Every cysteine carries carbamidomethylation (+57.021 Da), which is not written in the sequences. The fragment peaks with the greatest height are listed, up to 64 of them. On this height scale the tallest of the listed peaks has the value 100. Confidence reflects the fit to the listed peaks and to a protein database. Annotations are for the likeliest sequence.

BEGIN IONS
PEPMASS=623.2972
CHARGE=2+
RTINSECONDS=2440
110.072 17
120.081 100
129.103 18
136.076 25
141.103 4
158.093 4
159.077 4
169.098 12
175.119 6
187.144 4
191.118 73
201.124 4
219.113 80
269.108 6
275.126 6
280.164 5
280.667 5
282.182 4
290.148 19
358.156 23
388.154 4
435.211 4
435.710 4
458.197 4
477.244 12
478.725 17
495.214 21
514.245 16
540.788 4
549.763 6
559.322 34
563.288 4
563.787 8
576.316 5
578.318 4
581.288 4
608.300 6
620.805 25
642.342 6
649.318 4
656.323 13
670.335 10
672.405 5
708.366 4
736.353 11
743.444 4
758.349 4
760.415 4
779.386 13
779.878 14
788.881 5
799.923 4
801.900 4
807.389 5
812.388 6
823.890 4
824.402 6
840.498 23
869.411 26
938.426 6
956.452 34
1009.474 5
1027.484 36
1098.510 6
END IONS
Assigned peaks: [(358.156, "y3 +HMA"), (495.214, "y4 +H"), (608.300, "y5 +L"), (812.388, "y7 +GF"), (869.411, "y8 +G"), (435.211, "y8++"), (956.452, "y9 +S"), (478.725, "y9++"), (1027.484, "y10 +A"), (514.245, "y10++"), (1098.510, "y11 +A"), (549.763, "y11++"), (219.113, "b2 +FA"), (290.148, "b3 +A"), (938.426, "y9-H2O"), (1009.474, "y10-H2O"), (191.118, "a2"), (159.077, "int(AS)"), (269.108, "int(HM)"), (275.126, "int(HH)"), (110.072, "Imm-H"), (120.081, "Imm-F"), (435.710, "y8++ iso1")]
Peptide call: FAASGGFLHHMA - 0.99
Modifications: none
Chemical formula: C57H80N16O14S
Calculated mass: 1244.5761 Da
Share of listed intensity explained: 60%
Organism: Homo sapiens
Precursor neutral mass: 1244.580 Da
Order not shown by the fragments: G6-F7, H10-A12
Probable co-eluting peptide: AYTAPALPSSIR, charge 2, m/z 623.85; its peaks: y1 175.119, y5 559.322, y6 672.405, y7 743.444, y8 840.498

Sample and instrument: Species sampled: Homo sapiens. Which fragmentation method? HCD.